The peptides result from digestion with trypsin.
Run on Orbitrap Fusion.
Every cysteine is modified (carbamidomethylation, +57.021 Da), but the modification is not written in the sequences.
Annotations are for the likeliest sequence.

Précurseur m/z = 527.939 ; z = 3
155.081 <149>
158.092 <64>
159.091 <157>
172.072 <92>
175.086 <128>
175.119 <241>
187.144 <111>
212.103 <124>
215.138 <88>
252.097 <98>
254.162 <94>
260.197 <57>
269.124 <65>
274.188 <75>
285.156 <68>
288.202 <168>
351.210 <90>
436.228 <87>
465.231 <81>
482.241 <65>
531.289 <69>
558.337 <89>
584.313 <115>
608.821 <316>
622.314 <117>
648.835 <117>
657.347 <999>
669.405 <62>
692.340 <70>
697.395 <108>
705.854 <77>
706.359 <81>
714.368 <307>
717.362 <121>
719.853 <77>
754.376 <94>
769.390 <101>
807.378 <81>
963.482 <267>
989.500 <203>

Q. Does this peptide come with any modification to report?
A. None.

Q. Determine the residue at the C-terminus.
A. Arginine, written R.

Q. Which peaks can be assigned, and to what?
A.
| m/z | ion |
|---|---|
| 175.12 | y1 +R |
| 436.23 | y4 +GGF |
| 622.31 | y5 +W |
| 963.48 | y8 +PPF |
| 482.24 | y8++ |
| 608.82 | y10++ +PR |
| 657.35 | y11++ +P |
| 714.37 | y12++ +N |
| 155.08 | b2 +GP |
| 269.12 | b3 +N |
| 158.09 | y1-NH3 |
| 648.84 | y11-NH3++ |
| 705.85 | y12-NH3++ |
| 754.38 | y13-NH3++ |
| 252.10 | b3-NH3 |
| 212.10 | int(PN) |
| 254.16 | int(PR) |
| 351.21 | int(PPR) |
| 159.09 | imm(W) |
| 706.36 | y12-NH3++ iso1 |

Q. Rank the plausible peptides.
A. GPNPPRPPFWGGFR
Estimated confidence: near certain
Other contenders: none

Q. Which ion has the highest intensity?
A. It is y11++ at m/z 657.347: the last 11 residues (PPRPPFWGGFR), charge 2+.

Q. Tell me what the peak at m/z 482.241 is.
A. m/z 482.241 is identified as y8++, representing the last 8 residues (PPFWGGFR), charge 2+.